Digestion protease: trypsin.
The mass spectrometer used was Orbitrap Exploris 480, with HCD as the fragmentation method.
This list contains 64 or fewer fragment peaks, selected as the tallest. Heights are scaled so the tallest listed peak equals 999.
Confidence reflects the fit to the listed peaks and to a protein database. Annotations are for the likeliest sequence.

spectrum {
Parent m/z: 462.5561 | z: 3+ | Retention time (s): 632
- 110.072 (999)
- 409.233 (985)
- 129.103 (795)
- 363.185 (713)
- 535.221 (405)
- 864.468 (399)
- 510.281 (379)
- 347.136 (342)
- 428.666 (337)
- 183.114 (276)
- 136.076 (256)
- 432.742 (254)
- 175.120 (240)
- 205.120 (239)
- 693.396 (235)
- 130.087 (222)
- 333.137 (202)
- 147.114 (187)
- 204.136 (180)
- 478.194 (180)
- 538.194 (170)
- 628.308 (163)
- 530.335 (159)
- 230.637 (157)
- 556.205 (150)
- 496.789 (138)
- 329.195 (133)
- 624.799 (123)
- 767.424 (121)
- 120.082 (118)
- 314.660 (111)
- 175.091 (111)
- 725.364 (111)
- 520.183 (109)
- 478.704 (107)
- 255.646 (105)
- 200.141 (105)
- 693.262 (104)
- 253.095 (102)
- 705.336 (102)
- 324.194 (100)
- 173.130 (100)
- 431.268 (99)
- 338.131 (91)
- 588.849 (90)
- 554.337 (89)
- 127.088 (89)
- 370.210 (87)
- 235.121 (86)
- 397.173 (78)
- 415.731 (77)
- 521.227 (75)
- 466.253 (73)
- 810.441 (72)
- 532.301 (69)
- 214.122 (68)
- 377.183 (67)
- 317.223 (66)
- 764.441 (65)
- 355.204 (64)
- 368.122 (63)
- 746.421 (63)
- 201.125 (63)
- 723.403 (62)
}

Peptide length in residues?
12 residues long.

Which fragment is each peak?
m/z 147.114: y1
m/z 204.136: y2
m/z 317.223: y3
m/z 431.268: y4
m/z 530.335: y5
m/z 693.396: y6
m/z 415.731: y7++
m/z 466.253: y8++
m/z 624.799: y11++
m/z 253.095: b2
m/z 368.122: b3
m/z 556.205: b5
m/z 693.262: b6
m/z 347.136: b6++
m/z 428.666: b7++
m/z 478.194: b8++
m/z 535.221: b9++
m/z 129.103: y1-H2O
m/z 130.087: y1-NH3
m/z 538.194: b5-H2O
m/z 338.131: b6-H2O++
m/z 377.183: internal-YVN
m/z 110.072: Imm-H
m/z 136.076: Imm-Y

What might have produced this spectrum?
HDDSTHYVNLGK
Confidence: confident

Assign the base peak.
At m/z 110.072 the ion is Imm-H, which denotes the immonium ion of histidine.

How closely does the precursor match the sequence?
The error is +6.7 ppm, given a calculated m/z of 462.5530.

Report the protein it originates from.
Uncharacterized protein (C3Y92_15560, A0A4P6HT14, Solidesulfovibrio carbinolicus), residues 8 to 19.

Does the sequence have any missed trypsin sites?
None were missed.